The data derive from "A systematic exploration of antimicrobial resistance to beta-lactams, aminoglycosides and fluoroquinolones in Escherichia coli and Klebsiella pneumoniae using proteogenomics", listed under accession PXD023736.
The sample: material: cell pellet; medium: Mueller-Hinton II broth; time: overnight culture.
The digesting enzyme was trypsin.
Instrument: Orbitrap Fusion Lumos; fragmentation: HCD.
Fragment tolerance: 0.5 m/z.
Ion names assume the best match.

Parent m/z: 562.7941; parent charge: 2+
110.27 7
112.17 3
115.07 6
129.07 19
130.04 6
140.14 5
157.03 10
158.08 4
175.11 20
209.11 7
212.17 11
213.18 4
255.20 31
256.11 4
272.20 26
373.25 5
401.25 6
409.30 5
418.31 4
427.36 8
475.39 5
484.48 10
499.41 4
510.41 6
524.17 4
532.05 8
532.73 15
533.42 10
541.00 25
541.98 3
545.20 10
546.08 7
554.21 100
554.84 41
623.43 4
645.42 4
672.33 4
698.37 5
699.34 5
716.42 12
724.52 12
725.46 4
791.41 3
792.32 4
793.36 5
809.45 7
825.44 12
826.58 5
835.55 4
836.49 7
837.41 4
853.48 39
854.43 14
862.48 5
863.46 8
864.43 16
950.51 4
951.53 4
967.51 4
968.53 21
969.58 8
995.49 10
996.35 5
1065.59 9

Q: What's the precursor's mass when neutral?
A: 1123.574 Da, obtained as 2 × (m/z − 1.00728).

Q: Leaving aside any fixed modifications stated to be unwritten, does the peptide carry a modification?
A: The answer is no.

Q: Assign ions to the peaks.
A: 110.27 is immonium H; 129.07 is a1; 175.11 is y1; 255.20 is b2-NH3 or y2-NH3; 272.20 is b2 or y2; 373.25 is a3; 401.25 is b3; 409.30 is y3; 510.41 is y4; 554.21 is precursor-H2O 2+; 623.43 is y5; 698.37 is b6-H2O; 699.34 is b6-NH3; 716.42 is b6; 724.52 is y6; 725.46 is y6 isotope; 825.44 is a7; 853.48 is y7; 854.43 is y7 isotope; 951.53 is y8-NH3; 968.53 is y8; 969.58 is y8 isotope

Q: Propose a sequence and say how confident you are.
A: RDETLTHPR
Certainty: 99%
Could also be: n/a

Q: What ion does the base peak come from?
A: The ion precursor-H2O 2+ accounts for m/z 554.21: the whole peptide after loss of water.